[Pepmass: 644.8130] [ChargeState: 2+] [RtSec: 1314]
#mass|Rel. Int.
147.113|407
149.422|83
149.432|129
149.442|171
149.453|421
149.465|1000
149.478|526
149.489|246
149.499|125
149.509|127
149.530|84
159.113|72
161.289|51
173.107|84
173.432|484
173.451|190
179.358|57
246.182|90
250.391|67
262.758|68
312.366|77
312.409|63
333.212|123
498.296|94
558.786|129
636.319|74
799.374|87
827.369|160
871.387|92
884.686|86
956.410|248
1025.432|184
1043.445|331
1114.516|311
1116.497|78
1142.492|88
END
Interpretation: GDTSRFYESVK
How sure: 99%
Modified residues: none; Theoretical neutral mass: 1287.6095 Da; Explained intensity: 32%; Bonds covered: 5 of 10; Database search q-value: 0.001; Species: Clostridioides difficile; Neutral mass: 1287.611 Da; Residues whose order the peaks leave open: G1-D2, T3-Y7
Peak assignments:
| m/z | ion |
|---|---|
| 147.113 | y1 |
| 1043.445 | b9 |
| 1114.516 | a10 |
| 956.410 | b8 |
| 1025.432 | b9-H2O |
| 827.369 | b7 |
| 558.786 | y9^2 |
| 333.212 | y3 |
| 246.182 | y2 |
| 1142.492 | b10 |
| 799.374 | a7 |

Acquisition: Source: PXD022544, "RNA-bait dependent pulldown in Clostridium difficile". Organism(s): Clostridioides difficile 630. Experimental condition: strain: 630; material: cell lysate; extract: RNA-bait pull-down eluate (streptavidin beads). Proteins were proteolysed with trypsin. Fragmentation by HCD; spectra measured on Orbitrap Fusion.